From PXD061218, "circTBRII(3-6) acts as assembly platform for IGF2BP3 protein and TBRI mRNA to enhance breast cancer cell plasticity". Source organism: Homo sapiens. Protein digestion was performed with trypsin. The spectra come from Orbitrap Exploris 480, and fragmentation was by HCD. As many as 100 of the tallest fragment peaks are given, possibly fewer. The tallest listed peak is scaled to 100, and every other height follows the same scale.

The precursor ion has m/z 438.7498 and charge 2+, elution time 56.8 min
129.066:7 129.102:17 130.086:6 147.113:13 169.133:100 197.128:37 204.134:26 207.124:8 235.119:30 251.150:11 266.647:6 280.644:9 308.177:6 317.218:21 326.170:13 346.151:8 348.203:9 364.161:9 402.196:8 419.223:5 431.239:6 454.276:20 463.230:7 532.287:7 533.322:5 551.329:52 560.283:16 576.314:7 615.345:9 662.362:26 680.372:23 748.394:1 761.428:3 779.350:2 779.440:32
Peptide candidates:
  PVEPHIGK (high)
Modifications: none
Elemental formula: C40H65N11O11
Mass error: -1.7 ppm
Matched intensity: 89%
Bonds covered: 7 of 7
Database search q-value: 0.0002
Specificity: one end was not made by the enzyme
Fragment assignments: 147.113 = y1+ +K, 204.134 = y2+ +G, 317.218 = y3+ +I, 454.276 = y4+ +H, 551.329 = y5+ +P, 680.372 = y6+ +E, 779.440 = y7+ +V, 197.128 = b2+ +PV, 326.170 = b3+ +E, 560.283 = b5+ +PH, 280.644 = b5++, 129.102 = y1-H2O+, 130.086 = y1-NH3+, 662.362 = y6-H2O+, 761.428 = y7-H2O+, 169.133 = a2+, 532.287 = a5+, 207.124 = internal-PH-CO, 235.119 = internal-PH, 251.150 = internal-HI, 346.151 = internal-EPH-H2O, 348.203 = internal-PHI, 364.161 = internal-EPH, 463.230 = internal-VEPH